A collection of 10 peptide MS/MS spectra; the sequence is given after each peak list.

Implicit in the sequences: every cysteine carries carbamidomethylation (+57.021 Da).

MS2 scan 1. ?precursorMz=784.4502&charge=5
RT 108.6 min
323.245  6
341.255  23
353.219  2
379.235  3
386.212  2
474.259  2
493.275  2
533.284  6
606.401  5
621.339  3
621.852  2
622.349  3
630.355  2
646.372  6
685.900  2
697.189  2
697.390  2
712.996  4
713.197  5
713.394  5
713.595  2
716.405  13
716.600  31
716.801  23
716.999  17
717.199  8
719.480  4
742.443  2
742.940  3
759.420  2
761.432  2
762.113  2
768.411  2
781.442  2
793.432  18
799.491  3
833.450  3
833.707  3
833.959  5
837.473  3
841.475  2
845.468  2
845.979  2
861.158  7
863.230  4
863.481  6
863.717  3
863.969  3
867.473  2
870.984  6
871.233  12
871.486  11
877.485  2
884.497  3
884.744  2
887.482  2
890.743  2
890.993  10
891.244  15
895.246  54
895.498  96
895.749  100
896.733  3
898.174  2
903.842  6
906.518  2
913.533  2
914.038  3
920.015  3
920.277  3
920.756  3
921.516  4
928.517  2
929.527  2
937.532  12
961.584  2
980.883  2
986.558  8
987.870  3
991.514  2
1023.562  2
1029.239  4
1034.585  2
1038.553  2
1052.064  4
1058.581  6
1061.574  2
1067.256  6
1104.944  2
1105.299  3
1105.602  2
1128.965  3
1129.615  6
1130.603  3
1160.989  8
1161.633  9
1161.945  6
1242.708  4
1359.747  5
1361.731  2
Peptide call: LKVPPAINQFTQALDRQTATQLLKLAHKYRPETK 99%
Calculated mass: 3917.2003 Da
Matched intensity: 24%
Backbone bonds with an ion: 22 of 33
Assigned peaks:
323.245 → b3-H2O
341.255 → b3
379.235 → internal PPAI
386.212 → internal RQT
474.259 → y4
493.275 → internal PPAIN
606.401 → b6
621.339 → internal PPAINQ
621.852 → y10²⁺
622.349 → y10²⁺ isotope
630.355 → y5
685.900 → y11²⁺
719.480 → b7
742.443 → y12²⁺
742.940 → y12²⁺ isotope
761.432 → b14²⁺
793.432 → y6
837.473 → y21³⁺
861.158 → y22³⁺
903.842 → y23³⁺
913.533 → y15²⁺
914.038 → y15²⁺ isotope
921.516 → y7
937.532 → y24³⁺
961.584 → b9
986.558 → y25³⁺
1029.239 → y26³⁺
1038.553 → b19-NH3²⁺
1058.581 → y8
1067.256 → y27³⁺
1104.944 → y28³⁺
1129.615 → y9
1160.989 → y30³⁺
1161.633 → b21²⁺
1242.708 → y10

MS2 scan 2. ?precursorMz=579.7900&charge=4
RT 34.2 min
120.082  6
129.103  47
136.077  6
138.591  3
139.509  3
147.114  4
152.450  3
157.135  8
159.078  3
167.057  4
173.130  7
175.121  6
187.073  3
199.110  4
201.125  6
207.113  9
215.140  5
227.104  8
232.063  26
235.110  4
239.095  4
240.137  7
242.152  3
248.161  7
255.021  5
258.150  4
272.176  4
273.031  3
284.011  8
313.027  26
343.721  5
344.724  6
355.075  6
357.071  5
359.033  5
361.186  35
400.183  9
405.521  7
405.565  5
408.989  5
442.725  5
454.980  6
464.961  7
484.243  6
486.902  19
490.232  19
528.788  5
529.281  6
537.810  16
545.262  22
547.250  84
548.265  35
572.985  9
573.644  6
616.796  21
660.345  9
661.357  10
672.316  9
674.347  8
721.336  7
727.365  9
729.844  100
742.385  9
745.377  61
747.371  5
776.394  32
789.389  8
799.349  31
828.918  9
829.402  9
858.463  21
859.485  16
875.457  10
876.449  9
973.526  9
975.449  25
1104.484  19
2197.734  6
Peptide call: SLKESEALPEKEGEELGEGER 99%
Calculated mass: 2315.1129 Da
Matched intensity: 54%
Backbone bonds with an ion: 13 of 20
Assigned peaks:
159.078 → internal EG-CO
173.130 → a2
175.121 → y1
187.073 → internal EG
199.110 → internal PE-CO
201.125 → b2
227.104 → internal PE
361.186 → y3
484.243 → internal PEKE
486.902 → y13³⁺
490.232 → y4
547.250 → y5
548.265 → y15³⁺
616.796 → y11²⁺
660.345 → y6
672.316 → y12-H2O²⁺
674.347 → b6
721.336 → y13-NH3²⁺
727.365 → b7-H2O
729.844 → y13²⁺
745.377 → b7
789.389 → y7
828.918 → b15²⁺
858.463 → b8
876.449 → b16-H2O²⁺
975.449 → y9
1104.484 → y10

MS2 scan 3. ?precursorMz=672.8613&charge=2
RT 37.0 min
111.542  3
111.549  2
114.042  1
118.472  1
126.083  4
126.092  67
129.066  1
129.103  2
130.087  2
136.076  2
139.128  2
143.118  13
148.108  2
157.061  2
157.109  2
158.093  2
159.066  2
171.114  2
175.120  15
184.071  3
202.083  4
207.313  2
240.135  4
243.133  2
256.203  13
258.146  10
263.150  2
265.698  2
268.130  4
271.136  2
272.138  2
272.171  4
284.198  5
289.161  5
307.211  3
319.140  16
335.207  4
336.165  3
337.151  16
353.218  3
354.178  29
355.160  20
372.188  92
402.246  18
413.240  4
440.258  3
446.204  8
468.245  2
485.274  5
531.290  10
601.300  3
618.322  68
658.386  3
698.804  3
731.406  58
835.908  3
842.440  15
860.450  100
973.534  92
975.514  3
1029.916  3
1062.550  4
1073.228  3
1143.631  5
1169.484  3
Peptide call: NSK[+42.0106]IEISELNR 85% / [+42.0106]-NSKIEISELNR 10%
Calculated mass: 1343.7045 Da
Matched intensity: 84%
Backbone bonds with an ion: 9 of 10
Assigned peaks, taking the likeliest candidate:
126.092 → immonium K(ac)-NH3
143.118 → immonium K(ac)
157.109 → y1-H2O
158.093 → y1-NH3
175.120 → y1
184.071 → b2-H2O
202.083 → b2
240.135 → internal SK[+42.0106]-H2O
243.133 → internal IE
256.203 → internal K[+42.0106]I-CO
258.146 → internal SK[+42.0106]
272.138 → y2-NH3
284.198 → internal K[+42.0106]I
289.161 → y2
354.178 → b3-H2O
355.160 → b3-NH3
372.188 → b3
402.246 → y3
413.240 → internal K[+42.0106]IE
468.245 → b4-NH3
485.274 → b4
531.290 → y4
601.300 → y5-NH3
618.322 → y5
731.406 → y6
842.440 → y7-H2O
860.450 → y7
973.534 → y8
1143.631 → y9

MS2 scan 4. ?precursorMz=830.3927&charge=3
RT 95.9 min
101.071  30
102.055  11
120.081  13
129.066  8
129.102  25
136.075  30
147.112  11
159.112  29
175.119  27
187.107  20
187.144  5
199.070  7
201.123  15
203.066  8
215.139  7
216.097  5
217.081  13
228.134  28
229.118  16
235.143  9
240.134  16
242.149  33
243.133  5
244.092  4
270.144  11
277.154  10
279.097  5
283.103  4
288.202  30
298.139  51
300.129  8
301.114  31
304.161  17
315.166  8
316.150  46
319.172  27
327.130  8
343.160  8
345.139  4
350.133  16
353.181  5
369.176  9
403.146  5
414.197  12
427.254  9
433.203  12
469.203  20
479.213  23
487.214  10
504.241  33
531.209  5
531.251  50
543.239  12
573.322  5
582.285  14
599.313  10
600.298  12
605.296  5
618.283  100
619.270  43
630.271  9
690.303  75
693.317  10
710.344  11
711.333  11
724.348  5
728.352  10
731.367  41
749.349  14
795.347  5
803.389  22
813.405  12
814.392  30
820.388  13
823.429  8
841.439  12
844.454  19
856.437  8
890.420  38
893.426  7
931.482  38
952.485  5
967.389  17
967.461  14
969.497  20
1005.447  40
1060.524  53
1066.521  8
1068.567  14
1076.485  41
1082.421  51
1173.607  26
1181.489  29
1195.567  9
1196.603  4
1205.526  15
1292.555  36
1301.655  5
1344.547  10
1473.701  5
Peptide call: EKNDLQLQVQ[+0.9840]SEADSLADAEER 95%
Calculated mass: 2488.1565 Da
Matched intensity: 39%
Backbone bonds with an ion: 18 of 21
Assigned peaks:
101.071 → immonium Q
102.055 → a1
175.119 → y1
240.134 → b2-H2O
298.139 → internal VQ[+0.9840]S-H2O
304.161 → y2
316.150 → internal VQ[+0.9840]S
343.160 → internal NDL
403.146 → internal SEAD
433.203 → y3
469.203 → b4-H2O
487.214 → b4
504.241 → y4
582.285 → b5-H2O
599.313 → b10²⁺
600.298 → b5
619.270 → y5
690.303 → y6
710.344 → b6-H2O
711.333 → b6-NH3
728.352 → b6
803.389 → y7
823.429 → b7-H2O
841.439 → b7
890.420 → y8
969.497 → b8
1005.447 → y9
1068.567 → b9
1076.485 → y10
1205.526 → y11
1292.555 → y12

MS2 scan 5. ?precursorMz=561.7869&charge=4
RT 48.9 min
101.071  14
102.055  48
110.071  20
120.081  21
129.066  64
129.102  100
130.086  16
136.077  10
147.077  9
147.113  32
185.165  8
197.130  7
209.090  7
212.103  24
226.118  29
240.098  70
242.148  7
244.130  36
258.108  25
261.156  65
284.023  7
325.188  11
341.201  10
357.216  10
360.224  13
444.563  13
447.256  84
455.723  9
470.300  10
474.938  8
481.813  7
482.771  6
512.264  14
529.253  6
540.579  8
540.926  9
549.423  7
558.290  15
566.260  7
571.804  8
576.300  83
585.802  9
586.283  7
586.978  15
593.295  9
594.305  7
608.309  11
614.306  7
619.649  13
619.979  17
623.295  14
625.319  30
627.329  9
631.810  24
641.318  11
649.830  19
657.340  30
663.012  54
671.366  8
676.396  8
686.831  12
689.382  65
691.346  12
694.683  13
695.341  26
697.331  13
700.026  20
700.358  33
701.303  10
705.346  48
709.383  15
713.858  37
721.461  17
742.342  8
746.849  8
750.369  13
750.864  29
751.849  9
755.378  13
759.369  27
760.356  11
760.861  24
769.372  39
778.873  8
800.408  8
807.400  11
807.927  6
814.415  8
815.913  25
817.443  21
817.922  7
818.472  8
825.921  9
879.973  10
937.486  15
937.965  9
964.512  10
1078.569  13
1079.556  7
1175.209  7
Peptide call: EQLDKIQSSHNFQLESVNK 99%
Calculated mass: 2243.1182 Da
Matched intensity: 61%
Backbone bonds with an ion: 15 of 18
Assigned peaks:
101.071 → immonium Q
102.055 → a1
110.071 → immonium H
120.081 → immonium F
129.102 → y1-H2O
130.086 → y1-NH3
147.113 → y1
240.098 → b2-H2O
242.148 → internal QL
244.130 → y2-NH3
258.108 → b2
261.156 → y2
360.224 → y3
447.256 → y4
470.300 → internal LDKI
558.290 → y5-H2O
576.300 → y5
586.978 → y15³⁺
608.309 → y10²⁺
614.306 → b5
625.319 → y16³⁺
631.810 → b11-H2O²⁺
663.012 → y17³⁺
671.366 → y6-H2O
686.831 → y12-NH3²⁺
689.382 → y6
695.341 → y12²⁺
705.346 → b12-H2O²⁺
709.383 → b6-H2O
750.369 → y13-H2O²⁺
750.864 → y13-NH3²⁺
759.369 → y13²⁺
769.372 → b13-H2O²⁺
800.408 → y7-NH3
807.400 → y14-NH3²⁺
815.913 → y14²⁺
817.443 → y7
825.921 → b14-H2O²⁺
937.486 → y16²⁺
964.512 → y8

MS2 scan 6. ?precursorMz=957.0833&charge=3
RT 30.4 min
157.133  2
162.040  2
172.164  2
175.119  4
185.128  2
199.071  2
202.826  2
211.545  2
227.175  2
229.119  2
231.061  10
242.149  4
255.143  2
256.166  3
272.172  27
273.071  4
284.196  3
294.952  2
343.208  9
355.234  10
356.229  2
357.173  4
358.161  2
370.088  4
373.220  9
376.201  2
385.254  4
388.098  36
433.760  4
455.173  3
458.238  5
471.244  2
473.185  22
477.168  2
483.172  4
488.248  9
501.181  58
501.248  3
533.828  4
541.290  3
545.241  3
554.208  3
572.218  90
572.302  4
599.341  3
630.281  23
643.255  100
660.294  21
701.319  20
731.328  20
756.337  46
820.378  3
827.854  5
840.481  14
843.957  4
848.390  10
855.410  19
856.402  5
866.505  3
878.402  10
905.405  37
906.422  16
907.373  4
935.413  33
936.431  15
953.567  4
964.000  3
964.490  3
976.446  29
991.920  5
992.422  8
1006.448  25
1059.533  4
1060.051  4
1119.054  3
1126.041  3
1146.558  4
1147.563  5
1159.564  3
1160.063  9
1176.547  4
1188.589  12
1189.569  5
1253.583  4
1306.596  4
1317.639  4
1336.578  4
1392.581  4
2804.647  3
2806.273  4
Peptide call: MDDDIAALVVDN[+0.9840]GSGMCKAGFAGDDAPR 90%
Calculated mass: 2868.2364 Da
Matched intensity: 17%
Backbone bonds with an ion: 9 of 27
Assigned peaks:
175.119 → y1
255.143 → y2-NH3
272.172 → y2
343.208 → y3
458.238 → y4
630.281 → y6
701.319 → y7
848.390 → y8
905.405 → y9
976.446 → y10

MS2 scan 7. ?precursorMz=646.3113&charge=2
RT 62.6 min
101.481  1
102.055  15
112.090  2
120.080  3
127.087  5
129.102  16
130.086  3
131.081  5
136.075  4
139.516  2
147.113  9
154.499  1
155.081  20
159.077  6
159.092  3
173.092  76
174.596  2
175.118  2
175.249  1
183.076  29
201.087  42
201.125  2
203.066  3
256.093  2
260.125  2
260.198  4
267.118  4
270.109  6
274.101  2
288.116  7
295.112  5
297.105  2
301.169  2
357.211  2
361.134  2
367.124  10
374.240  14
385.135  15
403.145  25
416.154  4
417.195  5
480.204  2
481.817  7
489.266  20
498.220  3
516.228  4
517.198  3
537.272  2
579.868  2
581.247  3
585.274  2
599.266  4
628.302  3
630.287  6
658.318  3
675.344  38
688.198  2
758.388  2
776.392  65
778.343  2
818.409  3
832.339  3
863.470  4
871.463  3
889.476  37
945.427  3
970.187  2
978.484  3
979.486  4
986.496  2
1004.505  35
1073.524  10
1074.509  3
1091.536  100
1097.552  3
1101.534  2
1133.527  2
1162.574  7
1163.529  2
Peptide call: [+42.0106]-SASDLTWDNLK 99%
Calculated mass: 1290.6092 Da
Matched intensity: 83%
Backbone bonds with an ion: 10 of 10
Assigned peaks:
102.055 → a1
129.102 → y1-H2O
130.086 → y1-NH3
131.081 → internal AS-CO
147.113 → y1
159.077 → internal AS
159.092 → immonium W
173.092 → a2
183.076 → b2-H2O
201.087 → b2
203.066 → internal SD
256.093 → internal ASD-H2O
260.125 → a3
260.198 → y2
270.109 → b3-H2O
274.101 → internal ASD
288.116 → b3
357.211 → y3-NH3
374.240 → y3
385.135 → b4-H2O
403.145 → b4
416.154 → internal WDN
417.195 → internal SDLT
489.266 → y4
498.220 → b5-H2O
516.228 → b5
599.266 → b6-H2O
658.318 → y5-NH3
675.344 → y5
758.388 → y6-H2O
776.392 → y6
871.463 → y7-H2O
889.476 → y7
986.496 → y8-H2O
1004.505 → y8
1073.524 → y9-H2O
1074.509 → y9-NH3
1091.536 → y9
1162.574 → y10

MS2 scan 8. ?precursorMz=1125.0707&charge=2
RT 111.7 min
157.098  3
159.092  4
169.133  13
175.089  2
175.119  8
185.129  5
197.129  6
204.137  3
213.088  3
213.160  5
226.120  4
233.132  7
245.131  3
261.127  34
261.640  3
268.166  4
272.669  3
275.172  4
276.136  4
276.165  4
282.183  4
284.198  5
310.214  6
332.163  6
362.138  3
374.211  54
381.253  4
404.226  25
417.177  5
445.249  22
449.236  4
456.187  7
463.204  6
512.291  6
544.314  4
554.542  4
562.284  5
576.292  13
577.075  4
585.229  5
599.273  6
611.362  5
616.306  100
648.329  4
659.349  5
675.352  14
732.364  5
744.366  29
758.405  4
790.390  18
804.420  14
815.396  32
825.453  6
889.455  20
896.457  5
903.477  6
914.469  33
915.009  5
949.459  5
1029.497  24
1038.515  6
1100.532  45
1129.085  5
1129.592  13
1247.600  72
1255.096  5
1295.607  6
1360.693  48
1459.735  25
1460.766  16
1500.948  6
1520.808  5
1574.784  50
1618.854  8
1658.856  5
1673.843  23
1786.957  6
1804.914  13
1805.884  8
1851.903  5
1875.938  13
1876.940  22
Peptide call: M[+15.9949]LIAMVDVIFADVAQPDQTR 99%
Calculated mass: 2248.1232 Da
Matched intensity: 77%
Backbone bonds with an ion: 17 of 19
Assigned peaks:
175.119 → y1
185.129 → internal IA
197.129 → b2-CH4SO
213.088 → internal PD
213.160 → internal VI
226.120 → internal QP
233.132 → a2
261.127 → b2
276.165 → y2
310.214 → b3-CH4SO
374.211 → b3
381.253 → b4-CH4SO
404.226 → y3
445.249 → b4
512.291 → b5-CH4SO
576.292 → b5
599.273 → y5-NH3
611.362 → b6-CH4SO
616.306 → y5
675.352 → b6
744.366 → y6
790.390 → b7
815.396 → y7
825.453 → b8-CH4SO
889.455 → b8
896.457 → y8-H2O
914.469 → y8
1029.497 → y9
1100.532 → y10
1247.600 → y11
1360.693 → y12
1459.735 → y13
1574.784 → y14
1673.843 → y15
1804.914 → y16
1875.938 → y17
1876.940 → y17 isotope

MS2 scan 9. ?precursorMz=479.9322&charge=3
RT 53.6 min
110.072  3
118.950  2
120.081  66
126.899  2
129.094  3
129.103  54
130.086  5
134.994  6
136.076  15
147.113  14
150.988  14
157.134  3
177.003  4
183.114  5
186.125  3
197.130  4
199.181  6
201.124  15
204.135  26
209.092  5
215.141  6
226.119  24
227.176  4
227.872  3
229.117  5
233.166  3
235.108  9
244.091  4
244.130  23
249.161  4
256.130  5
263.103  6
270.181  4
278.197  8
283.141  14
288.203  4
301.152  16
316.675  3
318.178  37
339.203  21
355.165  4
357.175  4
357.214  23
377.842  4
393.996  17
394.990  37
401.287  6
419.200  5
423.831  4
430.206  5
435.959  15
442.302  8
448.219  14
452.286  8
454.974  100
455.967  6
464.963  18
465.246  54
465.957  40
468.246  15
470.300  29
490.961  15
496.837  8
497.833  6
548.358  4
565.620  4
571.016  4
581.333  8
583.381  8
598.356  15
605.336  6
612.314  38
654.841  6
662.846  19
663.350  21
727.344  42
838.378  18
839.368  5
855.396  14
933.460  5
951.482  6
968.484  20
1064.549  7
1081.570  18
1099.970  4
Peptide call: VQ[+0.9840]KLLQDFFNGK 99%
Calculated mass: 1436.7664 Da
Matched intensity: 52%
Backbone bonds with an ion: 10 of 11
Assigned peaks:
120.081 → immonium F
129.103 → y1-H2O
130.086 → y1-NH3
147.113 → y1
186.125 → y2-H2O
199.181 → internal LL-CO
201.124 → a2
204.135 → y2
227.176 → internal LL
229.117 → b2
235.108 → internal DF-CO
244.091 → internal QD
263.103 → internal DF
301.152 → y3-NH3
318.178 → y3
339.203 → b3-H2O
355.165 → y6-H2O²⁺
357.175 → internal LQD
357.214 → b3
419.200 → y7-H2O²⁺
442.302 → a4
448.219 → y4-NH3
452.286 → b4-H2O
465.246 → y4
470.300 → b4
583.381 → b5
605.336 → y10²⁺
612.314 → y5
727.344 → y6
838.378 → y7-NH3
855.396 → y7
968.484 → y8
1064.549 → y9-NH3
1081.570 → y9

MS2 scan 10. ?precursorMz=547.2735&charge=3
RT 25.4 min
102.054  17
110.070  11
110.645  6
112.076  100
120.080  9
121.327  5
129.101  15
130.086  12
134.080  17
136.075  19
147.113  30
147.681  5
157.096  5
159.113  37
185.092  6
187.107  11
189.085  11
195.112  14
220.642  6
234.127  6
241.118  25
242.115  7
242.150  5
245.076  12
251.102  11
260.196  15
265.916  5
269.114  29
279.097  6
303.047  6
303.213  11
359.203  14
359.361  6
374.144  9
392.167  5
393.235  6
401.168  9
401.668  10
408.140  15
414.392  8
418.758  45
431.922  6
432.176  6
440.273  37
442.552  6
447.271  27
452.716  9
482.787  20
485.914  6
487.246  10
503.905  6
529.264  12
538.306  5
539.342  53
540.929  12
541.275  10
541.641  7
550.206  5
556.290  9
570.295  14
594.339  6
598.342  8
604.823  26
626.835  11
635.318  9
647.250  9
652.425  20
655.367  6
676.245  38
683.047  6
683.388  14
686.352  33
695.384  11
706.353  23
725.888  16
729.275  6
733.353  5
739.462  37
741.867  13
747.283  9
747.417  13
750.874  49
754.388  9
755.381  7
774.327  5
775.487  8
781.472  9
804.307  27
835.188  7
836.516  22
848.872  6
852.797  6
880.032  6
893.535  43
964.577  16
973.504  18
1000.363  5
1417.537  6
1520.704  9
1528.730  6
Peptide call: [+42.0106]-PEYDEAGPSIVHRK 99%
Calculated mass: 1638.8002 Da
Matched intensity: 61%
Backbone bonds with an ion: 12 of 13
Assigned peaks:
102.054 → immonium E
110.070 → immonium H
112.076 → a1
129.101 → y1-H2O
130.086 → y1-NH3
136.075 → immonium Y
147.113 → y1
157.096 → internal PS-CO
185.092 → internal PS
220.642 → y3²⁺
241.118 → a2
242.115 → internal GPS
245.076 → internal DE
251.102 → b2-H2O
269.114 → b2
279.097 → internal YD
303.213 → y2
393.235 → internal VHR
408.140 → internal EYD
418.758 → y7²⁺
432.176 → b3
440.273 → y3
447.271 → y8²⁺
482.787 → y9²⁺
538.306 → y10-H2O²⁺
539.342 → y4
541.275 → prec-H2O³⁺
604.823 → y11²⁺
652.425 → y5
676.245 → b5
686.352 → y12²⁺
729.275 → b6-H2O
739.462 → y6
741.867 → y13-H2O²⁺
747.283 → b6
750.874 → y13²⁺
804.307 → b7
836.516 → y7
893.535 → y8
964.577 → y9

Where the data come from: Material from Homo sapiens was analysed. The peptides come from proteins digested with trypsin. The experiment used HCD for fragmentation.